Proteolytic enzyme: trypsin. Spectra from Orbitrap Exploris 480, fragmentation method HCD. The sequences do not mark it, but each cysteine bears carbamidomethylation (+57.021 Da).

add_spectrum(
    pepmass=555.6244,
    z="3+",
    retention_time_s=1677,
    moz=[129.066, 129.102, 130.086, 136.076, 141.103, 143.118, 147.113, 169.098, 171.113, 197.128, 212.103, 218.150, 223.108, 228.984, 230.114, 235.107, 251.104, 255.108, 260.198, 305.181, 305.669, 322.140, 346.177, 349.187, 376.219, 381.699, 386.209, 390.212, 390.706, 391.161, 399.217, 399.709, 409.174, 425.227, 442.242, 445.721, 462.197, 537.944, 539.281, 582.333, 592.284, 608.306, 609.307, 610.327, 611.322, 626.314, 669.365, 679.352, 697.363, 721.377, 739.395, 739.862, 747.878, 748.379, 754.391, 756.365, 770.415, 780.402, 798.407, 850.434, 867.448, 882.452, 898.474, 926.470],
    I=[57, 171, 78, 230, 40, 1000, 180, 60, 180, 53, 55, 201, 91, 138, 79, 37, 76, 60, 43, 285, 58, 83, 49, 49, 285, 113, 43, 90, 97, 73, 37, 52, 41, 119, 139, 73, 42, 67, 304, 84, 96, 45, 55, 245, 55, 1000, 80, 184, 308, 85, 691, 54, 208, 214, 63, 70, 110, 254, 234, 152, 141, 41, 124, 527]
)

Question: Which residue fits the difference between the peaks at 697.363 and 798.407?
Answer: Delta = 101.044; match: threonine (T) (residue mass 101.048).

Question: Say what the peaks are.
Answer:
y1 +K 147.113
y2 +A 218.150
y3 +S 305.181
y4 +A 376.219
y5 +Y 539.281
y6 +S 626.314
y7 +L 739.395
y8 +Q 867.448
y14++ 747.878
b2 +GI 171.113
b4 +DR 442.242
b6 +PA 610.327
b6++ 305.669
b7 +S 697.363
b7++ 349.187
b8 +T 798.407
b8++ 399.709
b9 +Q 926.470
y1-H2O 129.102
y1-NH3 130.086
y6-H2O 608.306
y7-H2O 721.377
y8-NH3 850.434
y8-H2O++ 425.227
b7-H2O 679.352
b8-H2O 780.402
b8-H2O++ 390.706
a2 143.118
a6 582.333
a7 669.365
a8 770.415
a9 898.474
PA-CO internal 141.103
PA internal 169.098
TQ-H2O internal 212.103
SY-CO internal 223.108
TQ internal 230.114
YA internal 235.107
SY internal 251.104
SYA internal 322.140
SYAS internal 409.174
Y immonium 136.076
y14++ M+1 748.379

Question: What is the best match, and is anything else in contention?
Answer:
1. GIDRPASTQLSYASAK (confidence 99%)

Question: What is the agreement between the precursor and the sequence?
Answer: Expected m/z 555.6249; deviation -0.9 ppm.

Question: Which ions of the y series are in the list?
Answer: y1, y2, y3, y4, y5, y6, y7, y8 and y14.

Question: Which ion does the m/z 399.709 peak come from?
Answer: m/z 399.709 corresponds to b8++, i.e. the first 8 residues (GIDRPAST), charge 2+.

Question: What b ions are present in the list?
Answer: b2, b4, b6, b7, b8 and b9.